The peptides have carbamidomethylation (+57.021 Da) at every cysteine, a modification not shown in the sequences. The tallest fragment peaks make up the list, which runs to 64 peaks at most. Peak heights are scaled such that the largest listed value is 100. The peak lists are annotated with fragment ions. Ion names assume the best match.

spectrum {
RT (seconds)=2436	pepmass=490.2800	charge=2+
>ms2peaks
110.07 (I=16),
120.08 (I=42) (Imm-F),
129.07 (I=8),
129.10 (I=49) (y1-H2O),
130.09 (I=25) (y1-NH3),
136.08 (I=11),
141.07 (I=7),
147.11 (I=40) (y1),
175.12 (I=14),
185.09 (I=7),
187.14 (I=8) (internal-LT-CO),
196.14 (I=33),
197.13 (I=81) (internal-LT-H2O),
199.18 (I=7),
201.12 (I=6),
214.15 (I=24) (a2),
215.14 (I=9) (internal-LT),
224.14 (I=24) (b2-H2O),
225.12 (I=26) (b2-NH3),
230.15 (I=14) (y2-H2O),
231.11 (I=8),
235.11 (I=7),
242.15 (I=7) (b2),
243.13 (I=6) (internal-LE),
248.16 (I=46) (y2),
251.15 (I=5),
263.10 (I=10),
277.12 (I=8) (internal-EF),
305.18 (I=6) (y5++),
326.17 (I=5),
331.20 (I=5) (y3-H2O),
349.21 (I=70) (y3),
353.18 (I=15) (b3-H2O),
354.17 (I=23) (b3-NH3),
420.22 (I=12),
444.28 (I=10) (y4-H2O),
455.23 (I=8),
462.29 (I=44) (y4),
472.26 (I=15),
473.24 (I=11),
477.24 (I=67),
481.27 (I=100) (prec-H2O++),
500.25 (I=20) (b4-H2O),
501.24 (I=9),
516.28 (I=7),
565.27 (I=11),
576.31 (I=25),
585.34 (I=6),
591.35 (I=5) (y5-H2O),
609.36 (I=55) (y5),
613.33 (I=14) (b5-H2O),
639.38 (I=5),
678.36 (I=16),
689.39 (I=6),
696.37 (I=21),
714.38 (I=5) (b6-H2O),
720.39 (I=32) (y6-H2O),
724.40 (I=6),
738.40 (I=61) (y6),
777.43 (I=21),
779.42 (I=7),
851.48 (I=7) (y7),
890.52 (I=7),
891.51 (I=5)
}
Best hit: QLEFLTTK
Conf.: strong, 90%
PTMs: none | Chemical formula: C45H74N10O14 | Monoisotopic mass: 978.5386 Da | Explained intensity: 68% | Backbone bonds with an ion: 7 of 7 | Taxon: Homo sapiens | Residues the ladder does not order: none

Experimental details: The origin of the sample is Homo sapiens. The spectra were recorded with HCD fragmentation.